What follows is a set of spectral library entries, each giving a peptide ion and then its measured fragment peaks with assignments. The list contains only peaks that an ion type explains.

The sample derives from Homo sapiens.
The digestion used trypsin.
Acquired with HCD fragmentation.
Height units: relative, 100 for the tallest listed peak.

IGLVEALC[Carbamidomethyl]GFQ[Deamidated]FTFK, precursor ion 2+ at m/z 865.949
    185.165=11 [internal-LV-CO]
    201.124=9 [internal-VE-CO]
    213.160=9 [internal-LV]
    229.119=17 [internal-VE]
    270.181=15 [internal-GLV]
    284.197=71 [b3]
    294.181=13 [y2]
    300.155=19 [internal-VEA]
    355.271=25 [a4]
    383.267=11 [b4]
    395.229=22 [y3]
    399.226=15 [internal-GLVE]
    413.239=10 [internal-LVEA]
    542.299=28 [y4]
    555.351=10 [a6]
    583.347=23 [b6]
    671.344=20 [y5]
    818.413=13 [y6]
    875.430=57 [y7]
    1035.460=94 [y8]
    1148.544=70 [y9]
    1219.582=74 [y10]
    1330.615=17 [y11-H2O]
    1348.625=100 [y11]
    1447.689=29 [y12]
    1617.788=7 [y14]
Confidence: near certain

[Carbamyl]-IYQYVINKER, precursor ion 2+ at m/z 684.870
    101.071=14 [imm(Q)]
    129.102=94 [a1]
    136.076=100 [imm(Y)]
    157.097=73 [b1]
    175.119=29 [y1]
    292.129=43 [internal-YQ]
    320.161=16 [b2]
    432.255=6 [y3]
    448.219=7 [b3]
    516.286=8 [y8-H2O^2]
    516.778=16 [y8-NH3^2]
    546.299=22 [y4]
    606.823=11 [y9^2]
    659.383=40 [y5]
    758.451=40 [y6]
    921.514=61 [y7]
    1032.543=8 [y8-NH3]
    1049.575=28 [y8]
    1212.643=15 [y9]
Confidence: near certain